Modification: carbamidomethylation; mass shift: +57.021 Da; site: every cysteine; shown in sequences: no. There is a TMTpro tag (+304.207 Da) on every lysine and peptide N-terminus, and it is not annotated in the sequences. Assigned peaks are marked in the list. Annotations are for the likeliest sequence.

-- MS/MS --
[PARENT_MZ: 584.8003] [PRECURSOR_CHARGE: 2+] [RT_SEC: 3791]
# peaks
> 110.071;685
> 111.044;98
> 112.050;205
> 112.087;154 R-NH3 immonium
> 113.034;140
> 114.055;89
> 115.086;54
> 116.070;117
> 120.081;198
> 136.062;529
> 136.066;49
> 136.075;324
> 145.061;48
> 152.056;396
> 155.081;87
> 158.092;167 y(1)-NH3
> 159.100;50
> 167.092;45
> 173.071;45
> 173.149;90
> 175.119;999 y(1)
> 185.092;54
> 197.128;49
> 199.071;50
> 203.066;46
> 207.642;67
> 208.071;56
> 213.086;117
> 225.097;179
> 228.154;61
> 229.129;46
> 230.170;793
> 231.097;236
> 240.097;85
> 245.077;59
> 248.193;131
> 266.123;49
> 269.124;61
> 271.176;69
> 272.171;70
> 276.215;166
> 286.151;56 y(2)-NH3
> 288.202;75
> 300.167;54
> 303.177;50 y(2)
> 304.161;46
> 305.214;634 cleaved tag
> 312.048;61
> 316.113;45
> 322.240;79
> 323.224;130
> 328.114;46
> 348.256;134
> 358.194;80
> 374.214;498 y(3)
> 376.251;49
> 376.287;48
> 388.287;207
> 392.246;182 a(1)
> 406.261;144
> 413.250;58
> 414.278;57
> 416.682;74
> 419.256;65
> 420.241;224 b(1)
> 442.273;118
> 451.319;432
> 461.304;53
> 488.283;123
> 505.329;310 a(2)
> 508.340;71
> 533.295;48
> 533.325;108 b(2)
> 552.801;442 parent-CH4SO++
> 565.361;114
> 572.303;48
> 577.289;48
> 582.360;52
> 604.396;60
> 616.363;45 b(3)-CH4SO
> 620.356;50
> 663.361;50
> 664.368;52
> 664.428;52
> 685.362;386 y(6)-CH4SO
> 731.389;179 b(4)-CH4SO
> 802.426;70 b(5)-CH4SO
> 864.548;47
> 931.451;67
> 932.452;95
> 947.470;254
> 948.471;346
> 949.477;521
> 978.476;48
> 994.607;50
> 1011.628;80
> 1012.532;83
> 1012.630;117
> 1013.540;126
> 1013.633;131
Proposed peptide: DIM[Oxidation]DAQR (almost certain)
Calculated monoisotopic mass: 1167.5879 Da; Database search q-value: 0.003; Taxon: Homo sapiens; Neutral mass: 1167.586 Da; Order not fixed by the main ion series: M3-D4

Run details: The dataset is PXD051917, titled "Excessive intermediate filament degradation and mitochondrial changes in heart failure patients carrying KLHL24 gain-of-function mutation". The material is from Homo sapiens. The proteins were cleaved with trypsin. MS instrument: Orbitrap Exploris 480 | fragmentation: HCD.